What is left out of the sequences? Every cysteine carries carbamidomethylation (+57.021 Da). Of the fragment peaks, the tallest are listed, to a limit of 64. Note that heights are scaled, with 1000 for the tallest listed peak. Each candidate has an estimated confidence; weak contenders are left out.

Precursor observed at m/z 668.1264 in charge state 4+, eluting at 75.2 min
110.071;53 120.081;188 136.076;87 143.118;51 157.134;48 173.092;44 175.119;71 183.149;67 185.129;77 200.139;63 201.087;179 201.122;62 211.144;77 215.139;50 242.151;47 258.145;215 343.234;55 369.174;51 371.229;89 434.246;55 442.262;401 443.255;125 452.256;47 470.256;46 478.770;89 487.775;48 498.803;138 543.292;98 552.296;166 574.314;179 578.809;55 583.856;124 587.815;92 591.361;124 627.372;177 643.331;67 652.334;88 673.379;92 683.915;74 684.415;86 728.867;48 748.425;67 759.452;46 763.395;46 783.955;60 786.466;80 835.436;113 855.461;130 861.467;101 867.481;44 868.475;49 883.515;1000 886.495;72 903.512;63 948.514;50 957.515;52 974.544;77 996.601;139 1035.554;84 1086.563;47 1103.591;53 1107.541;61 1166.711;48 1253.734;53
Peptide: QLVHLPAGSAEAELSGLLPLVHVYR
Est. probability: 99%
Alternative assignments: nothing close
Error: +2.4 ppm
Intensity explained: 76%
Bond coverage: 16 of 24
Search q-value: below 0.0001
Measured neutral mass: 2668.476 Da
Peak annotations: {"Imm-H": 110.071, "Imm-Y": 136.076, "int. AE-28": 173.092, "y1": 175.119, "int. LP-28": 183.149, "int. AE": 201.087, "int. LS": 201.122, "int. LP": 211.144, "b2": 242.151, "int. LSG": 258.145, "int. LSGL": 371.229, "y7(2+)": 442.262, "b9-18(2+)": 443.255, "b9(2+)": 452.256, "b10-18(2+)": 478.770, "b10(2+)": 487.775, "y8(2+)": 498.803, "b11-18(2+)": 543.292, "b11(2+)": 552.296, "y4": 574.314, "b12-18(2+)": 578.809, "y10(2+)": 583.856, "b12(2+)": 587.815, "b5": 591.361, "y11(2+)": 627.372, "b13-18(2+)": 643.331, "b13(2+)": 652.334, "y5": 673.379, "y12(2+)": 683.915, "y12(2+)+i": 684.415, "b7": 759.452, "y14(2+)": 783.955, "y6": 786.466, "y7": 883.515, "b9": 903.512, "b10-17": 957.515, "b10": 974.544, "y8": 996.601, "b11-17": 1086.563, "b11": 1103.591, "y10": 1166.711, "y11": 1253.734}

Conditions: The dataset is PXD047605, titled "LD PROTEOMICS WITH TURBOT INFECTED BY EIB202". Organism of origin: Scophthalmus maximus. Cleavage enzyme: trypsin. Acquired on Q Exactive HF with HCD.